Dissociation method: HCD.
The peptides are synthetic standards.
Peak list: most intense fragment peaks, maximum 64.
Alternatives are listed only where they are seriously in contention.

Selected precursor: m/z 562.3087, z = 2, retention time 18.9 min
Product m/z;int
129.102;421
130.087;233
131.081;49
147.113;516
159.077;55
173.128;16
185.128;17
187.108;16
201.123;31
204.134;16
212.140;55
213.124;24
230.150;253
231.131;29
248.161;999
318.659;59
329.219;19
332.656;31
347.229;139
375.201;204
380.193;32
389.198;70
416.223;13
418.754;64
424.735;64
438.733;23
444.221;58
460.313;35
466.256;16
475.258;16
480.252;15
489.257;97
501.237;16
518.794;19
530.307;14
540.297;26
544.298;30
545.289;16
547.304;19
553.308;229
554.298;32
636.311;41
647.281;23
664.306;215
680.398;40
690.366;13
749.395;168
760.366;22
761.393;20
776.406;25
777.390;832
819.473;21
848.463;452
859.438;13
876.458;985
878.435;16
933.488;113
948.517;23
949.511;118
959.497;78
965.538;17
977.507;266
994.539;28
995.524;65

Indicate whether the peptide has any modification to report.
Modifications to report: none.

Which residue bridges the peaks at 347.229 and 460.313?
The separation is 113.084, consistent with leucine or isoleucine (L/I) at residue mass 113.084.

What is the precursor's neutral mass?
1122.603 Da; that is (m/z − 1.00728) times 2.

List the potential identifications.
SAERGYLVTK
Match confidence: 0.99

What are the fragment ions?
y2 248.161; b8 876.458; b7 777.390; y1 147.113; a8 848.463; y1-H2O 129.102; b9 977.507; y2-H2O 230.150; y1-NH3 130.087; precursor-H2O^2 553.308; b6 664.306; a7 749.395; y3 347.229; a9 949.511; b9^2 489.257; b9-H2O 959.497; b7^2 389.198; y7^2 418.754; b4 444.221; b2 159.077; a2 131.081; a6 636.311; y6 680.398; y4 460.313; b7-H2O^2 380.193; b6^2 332.656; internal VT 201.123; y2-NH3 231.131; b6-NH3 647.281; b8^2 438.733; y8-NH3 948.517; b7-NH3 760.366; y7-NH3 819.473; y3-H2O 329.219; y9^2 518.794; y8 965.538; internal VT-CO 173.128; b5 501.237; b9-H2O^2 480.252; b8-NH3 859.438; a4 416.223

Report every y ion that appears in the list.
y1, y2, y3, y4, y6, y7, y8 and y9.